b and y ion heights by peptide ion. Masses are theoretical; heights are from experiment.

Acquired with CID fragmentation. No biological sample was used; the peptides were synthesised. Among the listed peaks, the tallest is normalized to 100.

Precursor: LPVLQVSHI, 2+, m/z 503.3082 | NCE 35
211.144	7% "b2"
228.134	1% "y4++"
269.161	3% "y2"
292.164	1% "y5++"
310.213	9% "b3"
348.706	1% "y6++"
356.193	5% "y3"
398.240	3% "y7++"
423.297	7% "b4"
446.766	100% "y8++"
455.261	8% "y4"
551.355	3% "b5"
583.320	11% "y5"
650.424	3% "b6"
696.404	17% "y6"
737.456	2% "b7"
795.472	14% "y7"
874.515	2% "b8"
892.525	5% "y8"

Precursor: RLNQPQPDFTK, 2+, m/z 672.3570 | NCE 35
248.160	11% "y2"
270.192	1% "b2"
304.158	1% "y5++"
305.177	1% "b5++"
368.187	1% "y6++"
369.206	1% "b6++"
384.235	5% "b3"
395.229	45% "y3"
417.733	1% "b7++"
475.246	1% "b8++"
510.256	3% "y4"
512.294	30% "b4"
548.780	4% "b9++"
594.306	1% "y10++"
599.304	6% "b10++"
607.309	58% "y5"
609.347	3% "b5"
735.367	1% "y6"
737.405	100% "b6"
832.420	18% "y7"
834.458	3% "b7"
949.485	75% "b8"
960.479	1% "y8"
1074.521	2% "y9"
1096.553	27% "b9"
1187.605	3% "y10"
1197.601	21% "b10"

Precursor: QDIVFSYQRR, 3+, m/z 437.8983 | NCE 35
166.114	1% "y2++"
175.119	5% "y1"
230.143	1% "y3++"
244.093	6% "b2"
331.220	12% "y2"
355.191	71% "y5++"
357.177	19% "b3"
428.725	6% "y6++"
456.245	1% "b4"
459.279	2% "y3"
478.259	100% "y7++"
534.801	76% "y8++"
569.288	11% "b9++"
592.315	18% "y9++"
603.314	1% "b5"
622.342	1% "y4"
690.346	1% "b6"
709.374	1% "y5"
853.409	1% "b7"
856.442	1% "y6"

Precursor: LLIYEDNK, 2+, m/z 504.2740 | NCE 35
147.113	1% "y1"
227.175	36% "b2"
253.116	1% "y4++"
261.156	5% "y2"
340.259	10% "b3"
376.183	2% "y3"
391.190	11% "y6++"
447.732	1% "y7++"
503.323	1% "b4"
632.365	2% "b5"
668.289	47% "y5"
747.392	5% "b6"
781.373	100% "y6"
861.435	1% "b7"
894.457	4% "y7"

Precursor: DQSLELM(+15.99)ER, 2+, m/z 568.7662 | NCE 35
175.119	7% "y1"
244.093	31% "b2"
304.162	7% "y2"
331.125	11% "b3"
347.165	1% "y5++"
403.707	1% "y6++"
444.209	9% "b4"
447.223	6% "y7++"
451.197	30% "y3"
511.253	9% "y8++"
564.281	1% "y4"
573.251	2% "b5"
686.336	13% "b6"
693.324	100% "y5"
806.408	27% "y6"
833.371	4% "b7"
893.440	80% "y7"
962.414	10% "b8"

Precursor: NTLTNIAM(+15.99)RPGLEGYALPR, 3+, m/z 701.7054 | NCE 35
216.098	5% "b2"
272.172	3% "y2"
310.182	2% "y5++"
329.182	6% "b3"
385.256	4% "y3"
403.214	2% "y7++"
430.230	8% "b4"
456.293	9% "y4"
459.756	3% "y8++"
488.267	3% "y9++"
516.269	5% "b9++"
536.793	3% "y10++"
564.795	2% "b10++"
593.306	6% "b11++"
614.844	13% "y11++"
619.356	6% "y5"
649.848	11% "b12++"
657.357	27% "b6"
676.378	15% "y6"
688.361	30% "y12++"
714.369	5% "b13++"
723.880	100% "y13++"
728.394	1% "b7"
742.880	4% "b14++"
780.422	17% "y14++"
805.420	11% "y7"
824.412	4% "b15++"
837.443	48% "y15++"
859.930	4% "b16++"
875.429	5% "b8"
887.967	85% "y16++"
918.504	3% "y8"
944.509	50% "y17++"
964.999	1% "b18++"
975.526	3% "y9"
1031.530	3% "b9"
1072.579	6% "y10"
1128.583	2% "b10"
1185.604	1% "b11"
1228.680	1% "y11"
1298.688	1% "b12"

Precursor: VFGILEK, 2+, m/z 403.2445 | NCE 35
147.113	1% "y1"
247.144	30% "b2"
251.665	1% "y4++"
276.155	1% "y2"
280.176	1% "y5++"
304.166	3% "b3"
353.710	2% "y6++"
389.239	10% "y3"
417.250	2% "b4"
502.324	2% "y4"
530.334	1% "b5"
559.345	100% "y5"
659.376	1% "b6"
706.413	13% "y6"

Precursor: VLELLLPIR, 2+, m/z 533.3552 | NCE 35
175.119	1% "y1"
213.160	18% "b2"
288.203	1% "y2"
342.202	17% "b3"
362.758	1% "y6++"
385.256	93% "y3"
427.279	13% "y7++"
455.286	33% "b4"
483.821	2% "y8++"
498.340	100% "y4"
568.370	71% "b5"
611.424	50% "y5"
681.455	68% "b6"
724.508	27% "y6"
778.507	1% "b7"
853.551	47% "y7"
891.591	2% "b8"
966.635	1% "y8"

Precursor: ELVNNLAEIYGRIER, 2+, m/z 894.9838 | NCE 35
304.162	1% "y2"
342.202	4% "b3"
417.246	6% "y3"
453.761	3% "y7++"
456.245	4% "b4"
518.283	1% "y8++"
570.288	10% "b5"
573.347	1% "y4"
610.343	8% "y10++"
630.368	5% "y5"
667.365	17% "y11++"
683.372	4% "b6"
686.865	1% "b12++"
724.386	16% "y12++"
743.407	1% "b13++"
754.409	4% "b7"
773.920	14% "y13++"
793.432	9% "y6"
807.928	1% "b14++"
830.462	100% "y14++"
883.452	4% "b8"
906.516	25% "y7"
996.536	3% "b9"
1035.558	6% "y8"
1106.595	7% "y9"
1159.599	6% "b10"
1216.621	1% "b11"
1219.679	4% "y10"
1333.722	1% "y11"
1372.722	9% "b12"
1447.765	3% "y12"
1485.806	6% "b13"
1546.834	1% "y13"
1614.849	39% "b14"

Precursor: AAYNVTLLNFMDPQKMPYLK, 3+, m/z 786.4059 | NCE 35
260.197	1% "y2"
306.145	1% "b3"
326.180	1% "y5++"
390.228	1% "y6++"
420.188	2% "b4"
423.260	1% "y3"
519.256	8% "b5"
520.313	5% "y4"
560.297	6% "y9++"
620.304	1% "b6"
625.817	1% "y10++"
651.353	1% "y5"
699.351	2% "y11++"
733.388	10% "b7"
756.373	15% "y12++"
779.448	1% "y6"
812.915	23% "y13++"
846.472	2% "b8"
853.932	1% "b15++"
869.457	15% "y14++"
907.507	1% "y7"
919.981	100% "y15++"
960.515	1% "b9"
969.515	22% "y16++"
1004.560	2% "y8"
1026.536	29% "y17++"
1106.052	1% "b19++"
1108.068	22% "y18++"
1119.587	1% "y9"
1143.587	1% "y19++"
1238.624	1% "b11"
1250.627	1% "y10"
1353.651	1% "b12"
1397.696	1% "y11"
1450.703	1% "b13"
1511.739	1% "y12"
1578.762	1% "b14"
1624.823	1% "y13"
1837.898	1% "b16"

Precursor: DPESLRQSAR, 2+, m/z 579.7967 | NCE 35
175.119	10% "y1"
213.087	2% "b2"
246.156	2% "y2"
309.178	1% "y5++"
333.188	4% "y3"
342.130	3% "b3"
349.677	1% "b6++"
365.720	1% "y6++"
409.236	100% "y7++"
429.162	1% "b4"
457.222	6% "b8++"
461.247	12% "y4"
473.757	24% "y8++"
492.741	9% "b9++"
542.246	2% "b5"
617.348	1% "y5"
698.347	3% "b6"
730.432	1% "y6"
817.464	5% "y7"
826.405	2% "b7"
913.437	4% "b8"
946.506	1% "y8"
984.474	15% "b9"
1043.559	1% "y9"

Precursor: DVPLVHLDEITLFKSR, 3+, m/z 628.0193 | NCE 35
215.103	2% "b2"
262.151	1% "y2"
269.161	1% "y4++"
312.155	1% "b3"
325.703	1% "y5++"
331.187	1% "b6++"
376.227	2% "y6++"
390.246	1% "y3"
425.239	2% "b4"
432.769	2% "y7++"
445.243	1% "b8++"
497.290	2% "y8++"
509.764	1% "b9++"
524.308	3% "b5"
537.314	5% "y4"
554.803	2% "y9++"
566.306	1% "b10++"
611.346	4% "y10++"
616.830	1% "b11++"
650.398	2% "y5"
661.367	1% "b6"
673.372	1% "b12++"
679.875	13% "y11++"
729.409	10% "y12++"
746.906	1% "b13++"
751.446	2% "y6"
774.451	1% "b7"
785.951	8% "y13++"
810.953	1% "b14++"
834.478	100% "y14++"
854.469	1% "b15++"
864.530	1% "y7"
884.012	1% "y15++"
889.478	1% "b8"
993.573	1% "y8"
1018.520	1% "b9"
1108.600	1% "y9"
1131.604	1% "b10"
1221.684	1% "y10"
1232.652	1% "b11"
1345.736	1% "b12"
1358.743	1% "y11"
1457.811	1% "y12"
1492.805	1% "b13"

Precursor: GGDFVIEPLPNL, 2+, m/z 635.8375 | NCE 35
230.077	1% "b3"
246.145	1% "y2"
343.198	10% "y3"
377.146	1% "b4"
456.282	2% "y4"
476.214	11% "b5"
553.334	23% "y5"
589.298	87% "b6"
682.377	100% "y6"
718.341	19% "b7"
795.461	13% "y7"
815.393	1% "b8"
894.529	3% "y8"
928.477	16% "b9"
1025.530	3% "b10"
1041.598	2% "y9"
1139.573	5% "b11"
1156.625	1% "y10"

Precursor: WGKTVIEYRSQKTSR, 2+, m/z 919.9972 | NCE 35
262.151	1% "y2"
363.199	8% "y3"
372.203	15% "b3"
473.251	13% "b4"
491.294	13% "y4"
513.278	24% "y8++"
567.309	1% "b9++"
572.319	24% "b5"
577.799	1% "y9++"
619.352	19% "y5"
634.341	7% "y10++"
674.854	2% "b11++"
683.875	14% "y11++"
685.403	19% "b6"
706.384	64% "y6"
734.399	29% "y12++"
738.902	10% "b12++"
789.425	18% "b13++"
798.447	40% "y13++"
814.446	61% "b7"
832.941	12% "b14++"
862.485	8% "y7"
977.509	10% "b8"
1025.549	100% "y8"
1133.610	37% "b9"
1154.591	15% "y9"
1220.642	6% "b10"
1267.675	7% "y10"
1348.701	12% "b11"
1366.744	7% "y11"
1467.791	3% "y12"
1476.796	12% "b12"
1577.844	3% "b13"
1595.886	1% "y13"
1664.875	14% "b14"